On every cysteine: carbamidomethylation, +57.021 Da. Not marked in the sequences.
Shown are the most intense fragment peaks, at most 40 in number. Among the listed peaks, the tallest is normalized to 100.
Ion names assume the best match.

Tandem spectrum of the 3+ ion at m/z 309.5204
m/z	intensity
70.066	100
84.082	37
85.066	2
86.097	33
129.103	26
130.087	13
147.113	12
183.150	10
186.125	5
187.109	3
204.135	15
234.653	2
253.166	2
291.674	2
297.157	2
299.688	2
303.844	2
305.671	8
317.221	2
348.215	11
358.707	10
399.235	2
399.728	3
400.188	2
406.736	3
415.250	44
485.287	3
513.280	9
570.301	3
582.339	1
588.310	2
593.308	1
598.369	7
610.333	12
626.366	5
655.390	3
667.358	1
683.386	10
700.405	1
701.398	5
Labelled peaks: 70.07: imm(P), 415.25: y(7)++, 84.08: imm(K-NH3), 86.10: imm(L/I), 129.10: y(1)-H2O, 204.14: y(2), 130.09: y(1)-NH3, 147.11: y(1), 610.33: b(5), 358.71: y(6)++, 183.15: a(2), 513.28: int(IREN), 305.67: b(5)++, 186.13: y(2)-H2O, 406.74: y(7)-NH3++, 187.11: y(2)-NH3, 297.16: b(5)-NH3++, 317.22: y(3), 303.84: prec-NH3+++, 399.24: int(IRE), 593.31: b(5)-NH3, 582.34: a(5)
First choice: PIRENLGK
Confidence in the match: 99%
Also possible: none close
PTMs: none | Molecular formula: C40H71N13O12 | Error: +5.2 ppm | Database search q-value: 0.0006 | Taxon: Homo sapiens | Peptide ends: one end was not made by the enzyme | Stretches of unproven order: R3-N5

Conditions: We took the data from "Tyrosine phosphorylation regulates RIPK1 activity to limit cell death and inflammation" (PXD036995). Organism of origin: Homo sapiens. Experimental condition: strain: HEK293T; material: cells; genotype: overexpression of Flag-tagged human RIPK1; treatment: anti-Flag pull-down of Flag-RIPK1; extract: anti-Flag immunoprecipitate, in-gel tryptic digest. The protease here was trypsin. MS/MS on Orbitrap Fusion, fragmentation by HCD.